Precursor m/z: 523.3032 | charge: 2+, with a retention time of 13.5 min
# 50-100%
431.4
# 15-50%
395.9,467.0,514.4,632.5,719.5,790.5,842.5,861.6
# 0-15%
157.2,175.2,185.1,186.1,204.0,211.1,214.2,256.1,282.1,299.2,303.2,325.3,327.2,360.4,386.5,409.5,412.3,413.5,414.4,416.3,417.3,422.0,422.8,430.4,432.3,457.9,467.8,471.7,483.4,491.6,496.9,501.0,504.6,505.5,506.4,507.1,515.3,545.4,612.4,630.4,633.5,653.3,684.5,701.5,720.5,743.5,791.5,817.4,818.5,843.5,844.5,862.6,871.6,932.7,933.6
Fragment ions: 175.2 y1 | 303.2 y2 | 416.3 y3 | 545.4 y4 | 632.5 y5 | 719.5 y6 | 360.4 y6 2+ | 790.5 y7 | 395.9 y7 2+ | 861.6 y8 | 431.4 y8 2+ | 932.7 y9 | 467.0 y9 2+ | 185.1 b2 | 256.1 b3 | 327.2 b4 | 630.4 b7 | 743.5 b8 | 871.6 b9 | 701.5 y6-H2O | 299.2 a4 | 514.4 prec-H2O 2+ | 417.3 y3 isotope | 633.5 y5 isotope | 720.5 y6 isotope | 791.5 y7 isotope | 862.6 y8 isotope | 933.6 y9 isotope
Sequence: LAAASSEIKR
Match confidence: 99%
Molecular formula: C44H80N14O15
Theoretical neutral mass: 1044.5928 Da
Mass error: -0.9 ppm
Matched intensity: 78%
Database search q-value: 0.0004

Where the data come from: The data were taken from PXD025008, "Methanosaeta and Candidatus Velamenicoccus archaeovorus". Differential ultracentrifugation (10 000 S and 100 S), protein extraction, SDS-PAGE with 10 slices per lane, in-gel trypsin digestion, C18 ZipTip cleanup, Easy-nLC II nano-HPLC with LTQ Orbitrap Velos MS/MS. Conditions of this sample: run type: fraction series; organism: Methanosaeta and Candidatus Velamenicoccus archaeovorus (enrichment culture); material: cells; medium: methanogenic medium with limonene as carbon source; fraction: gel slice 10. The protease used was trypsin. Recorded with CID fragmentation (instrument: LTQ Orbitrap Velos). Fragment m/z values are accurate only to about 0.5.